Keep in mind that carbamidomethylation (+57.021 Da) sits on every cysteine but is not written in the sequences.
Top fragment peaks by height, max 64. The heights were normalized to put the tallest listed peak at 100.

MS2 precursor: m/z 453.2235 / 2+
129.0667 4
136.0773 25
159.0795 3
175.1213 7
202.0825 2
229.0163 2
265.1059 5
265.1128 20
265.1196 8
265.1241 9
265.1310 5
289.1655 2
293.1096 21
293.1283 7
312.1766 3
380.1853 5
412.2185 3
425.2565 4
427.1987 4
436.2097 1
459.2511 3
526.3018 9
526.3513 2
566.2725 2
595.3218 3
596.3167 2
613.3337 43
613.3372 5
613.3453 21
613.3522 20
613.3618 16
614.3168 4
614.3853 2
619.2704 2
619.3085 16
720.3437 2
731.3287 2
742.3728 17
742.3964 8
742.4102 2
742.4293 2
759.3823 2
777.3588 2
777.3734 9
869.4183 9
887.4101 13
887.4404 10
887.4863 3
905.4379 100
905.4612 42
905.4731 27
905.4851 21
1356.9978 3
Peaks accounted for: {"y1 +R": 175.1213, "y2 +H": 312.1766, "y3 +I": 425.2565, "y4 +T": 526.3018, "y5 +S": 613.3453, "y6 +E": 742.3728, "b2 +YE": 293.1096, "b6": 731.3287, "y5-18": 595.3218, "y5-17": 596.3167, "a2": 265.1196, "prec": 905.4379, "imm(Y)": 136.0773}
Best match: YESTIHR
Posterior probability: 99%
Modified residues: none
Molecular formula: C39H60N12O13
Theoretical neutral mass: 904.4403 Da
Mass error: -8.6 ppm
Explained intensity: 40%
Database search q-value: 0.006
Neutral mass: 904.432 Da
Residues whose order the peaks leave open: none

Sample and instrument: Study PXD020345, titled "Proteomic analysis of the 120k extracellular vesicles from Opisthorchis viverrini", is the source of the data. In terms of species, the sample is from Opisthorchis viverrini. Conditions of this sample: material: 120k extracellular vesicles from adult worm excretory/secretory products; medium: RPMI 1640 with 1% glucose; fraction: gel slice 1. The protein sample was treated with trypsin for digestion. Instrument of acquisition: TripleTOF 6600.